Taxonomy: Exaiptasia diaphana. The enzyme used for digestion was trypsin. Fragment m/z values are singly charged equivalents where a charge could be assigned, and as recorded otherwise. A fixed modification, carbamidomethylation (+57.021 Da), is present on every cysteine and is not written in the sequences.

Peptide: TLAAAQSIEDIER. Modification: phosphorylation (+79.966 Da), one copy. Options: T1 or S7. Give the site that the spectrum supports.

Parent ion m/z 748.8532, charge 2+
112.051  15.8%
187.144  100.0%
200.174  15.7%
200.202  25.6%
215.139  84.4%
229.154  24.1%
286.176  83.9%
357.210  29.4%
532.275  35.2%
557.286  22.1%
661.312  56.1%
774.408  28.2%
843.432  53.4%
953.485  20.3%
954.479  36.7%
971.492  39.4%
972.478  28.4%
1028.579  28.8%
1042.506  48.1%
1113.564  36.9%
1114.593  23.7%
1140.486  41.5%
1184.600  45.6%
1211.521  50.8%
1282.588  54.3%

The signal assigned to b2 at 215.139, b3 at 286.176 and y11 at 1282.588 is compatible with S7 and not with T1. Modification site S7, peptide TLAAAQS[Phospho]IEDIER.

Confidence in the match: confident
Marked peaks: 187.144 (a2), 215.139 (b2), 286.176 (b3), 661.312 (y5), 1282.588 (y11), 843.432 (y7-H3PO4), 1211.521 (y10), 1042.506 (y9-H3PO4), 1184.600 (y11-H3PO4), 1140.486 (y9), 971.492 (y8-H3PO4), 1113.564 (y10-H3PO4), 532.275 (y4), 357.210 (b4), 774.408 (y6), 557.286 (y10-H3PO4++)